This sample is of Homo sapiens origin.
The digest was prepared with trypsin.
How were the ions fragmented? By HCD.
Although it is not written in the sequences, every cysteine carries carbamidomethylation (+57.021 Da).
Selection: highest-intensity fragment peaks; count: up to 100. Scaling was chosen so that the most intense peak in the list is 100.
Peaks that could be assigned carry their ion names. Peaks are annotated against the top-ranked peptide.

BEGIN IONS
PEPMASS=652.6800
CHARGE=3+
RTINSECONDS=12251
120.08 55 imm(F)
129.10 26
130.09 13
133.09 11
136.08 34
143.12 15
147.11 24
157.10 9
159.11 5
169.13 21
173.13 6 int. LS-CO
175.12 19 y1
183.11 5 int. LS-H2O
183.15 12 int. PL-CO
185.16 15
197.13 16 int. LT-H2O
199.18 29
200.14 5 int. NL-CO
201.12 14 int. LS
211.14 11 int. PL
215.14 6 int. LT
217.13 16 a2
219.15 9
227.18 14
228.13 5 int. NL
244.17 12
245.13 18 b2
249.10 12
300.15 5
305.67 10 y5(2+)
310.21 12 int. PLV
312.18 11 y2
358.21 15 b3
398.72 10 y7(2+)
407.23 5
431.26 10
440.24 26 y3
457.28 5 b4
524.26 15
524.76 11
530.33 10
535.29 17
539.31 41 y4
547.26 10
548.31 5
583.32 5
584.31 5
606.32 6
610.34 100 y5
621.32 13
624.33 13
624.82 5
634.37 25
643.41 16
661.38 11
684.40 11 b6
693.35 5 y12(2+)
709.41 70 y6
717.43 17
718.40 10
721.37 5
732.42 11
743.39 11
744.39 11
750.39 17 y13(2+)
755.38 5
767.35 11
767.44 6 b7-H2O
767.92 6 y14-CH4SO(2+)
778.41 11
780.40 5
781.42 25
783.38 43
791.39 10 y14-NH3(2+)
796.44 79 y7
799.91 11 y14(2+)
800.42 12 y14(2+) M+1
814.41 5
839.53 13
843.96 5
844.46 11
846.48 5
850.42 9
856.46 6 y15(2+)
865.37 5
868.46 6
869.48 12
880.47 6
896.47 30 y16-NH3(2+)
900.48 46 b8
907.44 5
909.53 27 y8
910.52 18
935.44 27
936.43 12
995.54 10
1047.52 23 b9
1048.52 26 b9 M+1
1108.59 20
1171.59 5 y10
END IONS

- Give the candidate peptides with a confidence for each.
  {"FPLVNLTDM[Oxidation]LSVAVQHR": "secure"}

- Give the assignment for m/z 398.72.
  The ion at m/z 398.72 is y7(2+), corresponding to the last 7 residues (SVAVQHR), charge 2+.

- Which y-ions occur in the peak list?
  y1, y2, y3, y4, y5, y6, y7, y8, y10, y12, y13, y14 and y15.

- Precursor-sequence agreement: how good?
  m/z (calc) = 652.6839; error = -6.0 ppm.

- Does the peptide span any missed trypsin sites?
  Missed cleavages: none.